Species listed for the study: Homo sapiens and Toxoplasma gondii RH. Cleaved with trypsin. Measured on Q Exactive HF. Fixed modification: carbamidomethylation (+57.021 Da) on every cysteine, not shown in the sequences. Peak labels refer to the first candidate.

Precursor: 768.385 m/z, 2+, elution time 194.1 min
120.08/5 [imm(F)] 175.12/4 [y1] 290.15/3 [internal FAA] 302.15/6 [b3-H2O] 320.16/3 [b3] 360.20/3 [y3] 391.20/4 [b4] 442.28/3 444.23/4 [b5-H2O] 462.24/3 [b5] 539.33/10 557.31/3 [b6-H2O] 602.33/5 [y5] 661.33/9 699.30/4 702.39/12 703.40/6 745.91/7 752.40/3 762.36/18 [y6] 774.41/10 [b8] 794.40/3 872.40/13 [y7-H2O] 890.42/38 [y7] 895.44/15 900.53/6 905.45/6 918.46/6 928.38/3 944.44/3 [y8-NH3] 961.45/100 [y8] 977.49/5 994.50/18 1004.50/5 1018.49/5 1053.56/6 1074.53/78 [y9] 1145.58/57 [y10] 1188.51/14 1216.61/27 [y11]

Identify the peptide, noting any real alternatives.
ATFAALAQCLENAR, probability 99%

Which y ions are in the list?
y1, y3, y5, y6, y7, y8, y9, y10 and y11.

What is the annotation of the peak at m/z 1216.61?
The ion y11 gives the peak at m/z 1216.61; it corresponds to the last 11 residues (AALAQCLENAR), charge 1+.

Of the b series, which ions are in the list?
b3, b4, b5 and b8.